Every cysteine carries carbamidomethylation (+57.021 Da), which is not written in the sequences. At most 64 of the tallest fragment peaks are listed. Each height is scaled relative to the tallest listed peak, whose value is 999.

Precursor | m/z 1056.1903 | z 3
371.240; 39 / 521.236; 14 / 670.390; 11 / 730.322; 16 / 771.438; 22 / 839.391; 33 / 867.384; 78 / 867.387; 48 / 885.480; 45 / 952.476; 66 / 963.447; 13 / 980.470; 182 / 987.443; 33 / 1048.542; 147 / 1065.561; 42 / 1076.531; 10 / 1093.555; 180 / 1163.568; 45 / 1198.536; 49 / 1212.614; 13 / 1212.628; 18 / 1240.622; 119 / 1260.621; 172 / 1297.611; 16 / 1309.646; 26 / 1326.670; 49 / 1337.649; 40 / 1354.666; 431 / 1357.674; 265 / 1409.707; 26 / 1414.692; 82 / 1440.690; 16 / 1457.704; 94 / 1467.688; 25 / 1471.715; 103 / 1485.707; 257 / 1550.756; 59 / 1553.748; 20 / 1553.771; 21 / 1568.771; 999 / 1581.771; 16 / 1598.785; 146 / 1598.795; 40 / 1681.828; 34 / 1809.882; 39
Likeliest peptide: WDRGTNHLLFNMLPGGPPDYNTALDVPR
Certainty: near certain, 99%
Close rivals: none close
Modifications: none
Theoretical neutral mass: 3165.5454 Da
Explained intensity: 91%
Cleavages seen: 19 of 27
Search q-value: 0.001
Protein: Exostosin-2 (EXT2, Q93063)
Position in protein: 180-207
Protein's organism: Homo sapiens
Stretches of unproven order: W1-G4, T5-N6, A23-D25, V26-R28
Identified fragments:
371.240 y_3
521.236 internal PGGPPD
670.390 y_6
730.322 b_6
771.438 y_7
839.391 a_7
867.387 b_7
885.480 y_8
952.476 a_8
963.447 b_8-NH3
980.470 b_8
1048.542 y_9
1065.561 a_9
1076.531 b_9-NH3
1093.555 b_9
1163.568 y_10
1212.628 a_10
1240.622 b_10
1260.621 y_11
1326.670 y_24^2+
1337.649 b_11-NH3
1354.666 b_11
1357.674 y_12
1414.692 y_13
1457.704 a_12
1467.688 b_12-H2O
1471.715 y_14
1485.707 b_12
1550.756 y_15-H2O
1568.771 y_15
1581.771 b_13-NH3
1598.785 b_13
1809.882 b_16

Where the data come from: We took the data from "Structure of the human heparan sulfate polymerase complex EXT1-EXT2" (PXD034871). Sample source (organism): Homo sapiens. Experimental condition: strain: FreeStyle 293-F; material: purified recombinant protein complex (EXT1-EXT2); genotype: co-expression of N-terminally truncated EXT1 and EXT2 (His-tagged, secreted); extract: in-gel trypsin digest. Proteolysis was carried out with trypsin. Instrument: Q Exactive.